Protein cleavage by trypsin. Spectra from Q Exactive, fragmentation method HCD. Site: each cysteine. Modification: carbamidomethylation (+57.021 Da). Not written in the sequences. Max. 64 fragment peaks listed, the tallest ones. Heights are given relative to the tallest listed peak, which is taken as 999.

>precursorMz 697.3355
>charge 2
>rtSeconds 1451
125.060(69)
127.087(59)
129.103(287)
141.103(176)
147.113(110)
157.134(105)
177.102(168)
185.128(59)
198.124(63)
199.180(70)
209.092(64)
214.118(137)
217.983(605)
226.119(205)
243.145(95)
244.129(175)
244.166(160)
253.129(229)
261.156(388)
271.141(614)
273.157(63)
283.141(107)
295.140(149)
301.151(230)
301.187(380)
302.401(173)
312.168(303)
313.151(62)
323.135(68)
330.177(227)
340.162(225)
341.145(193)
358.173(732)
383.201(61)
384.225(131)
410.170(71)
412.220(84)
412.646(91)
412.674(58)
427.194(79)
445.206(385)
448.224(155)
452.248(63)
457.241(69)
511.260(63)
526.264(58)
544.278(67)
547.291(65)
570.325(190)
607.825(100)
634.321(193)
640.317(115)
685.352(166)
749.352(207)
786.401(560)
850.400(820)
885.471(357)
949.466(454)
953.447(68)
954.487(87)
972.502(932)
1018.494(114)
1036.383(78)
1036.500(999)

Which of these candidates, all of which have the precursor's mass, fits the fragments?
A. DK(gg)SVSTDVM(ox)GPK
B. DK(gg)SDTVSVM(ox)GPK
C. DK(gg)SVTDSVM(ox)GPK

DK(gg)SVTDSVM(ox)GPK, choice C. b and y ions matched to peaks: 11 for A, 10 for B and 13 for C.

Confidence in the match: 0.99
Fragment assignments:
m/z 147.113: y_1
m/z 244.166: y_2
m/z 301.187: y_3
m/z 448.224: y_4
m/z 547.291: y_5
m/z 634.321: y_6
m/z 749.352: y_7
m/z 850.400: y_8
m/z 949.466: y_9
m/z 1036.500: y_10
m/z 358.173: b_2
m/z 445.206: b_3
m/z 544.278: b_4
m/z 129.103: y_1-H2O
m/z 384.225: y_4-CH4SO
m/z 570.325: y_6-CH4SO
m/z 685.352: y_7-CH4SO
m/z 786.401: y_8-CH4SO
m/z 885.471: y_9-CH4SO
m/z 972.502: y_10-CH4SO
m/z 1018.494: y_10-H2O
m/z 340.162: b_2-H2O
m/z 341.145: b_2-NH3
m/z 427.194: b_3-H2O
m/z 526.264: b_4-H2O
m/z 330.177: a_2